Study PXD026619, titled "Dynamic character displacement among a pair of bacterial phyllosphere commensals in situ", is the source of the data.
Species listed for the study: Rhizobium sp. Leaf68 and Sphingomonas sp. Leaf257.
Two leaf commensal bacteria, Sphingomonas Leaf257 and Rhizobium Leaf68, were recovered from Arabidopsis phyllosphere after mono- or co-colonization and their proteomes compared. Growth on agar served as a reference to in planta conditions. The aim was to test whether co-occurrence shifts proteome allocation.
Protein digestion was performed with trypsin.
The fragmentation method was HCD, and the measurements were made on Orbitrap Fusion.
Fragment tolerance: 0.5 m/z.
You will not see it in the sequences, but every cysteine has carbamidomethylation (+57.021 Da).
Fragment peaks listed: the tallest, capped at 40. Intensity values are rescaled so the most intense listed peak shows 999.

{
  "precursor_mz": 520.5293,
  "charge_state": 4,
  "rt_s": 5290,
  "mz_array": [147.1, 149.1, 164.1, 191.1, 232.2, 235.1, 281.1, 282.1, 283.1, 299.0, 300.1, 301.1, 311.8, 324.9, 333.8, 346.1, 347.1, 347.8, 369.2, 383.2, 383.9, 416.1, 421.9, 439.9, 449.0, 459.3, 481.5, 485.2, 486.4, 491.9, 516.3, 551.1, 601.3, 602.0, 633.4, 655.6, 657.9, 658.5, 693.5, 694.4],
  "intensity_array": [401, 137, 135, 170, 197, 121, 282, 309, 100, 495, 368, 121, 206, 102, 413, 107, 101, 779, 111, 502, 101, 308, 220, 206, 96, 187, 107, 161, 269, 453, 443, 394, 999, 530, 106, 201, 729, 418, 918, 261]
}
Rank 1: N[Deamidated]GDRLHALTEELVRLEGR
Match confidence: 40%
Lower-ranked matches: other 60%
Measured neutral mass: 2078.088 Da
Fragment ions:
232.2	y2
347.8	b6++
383.2	b7++
421.9	y7++
439.9	b8++
481.5	b9-H2O++
486.4	y8++
516.3	parent-H2O++++
551.1	y9++
601.3	y10++
655.6	y17+++
657.9	y11++
693.5	y12++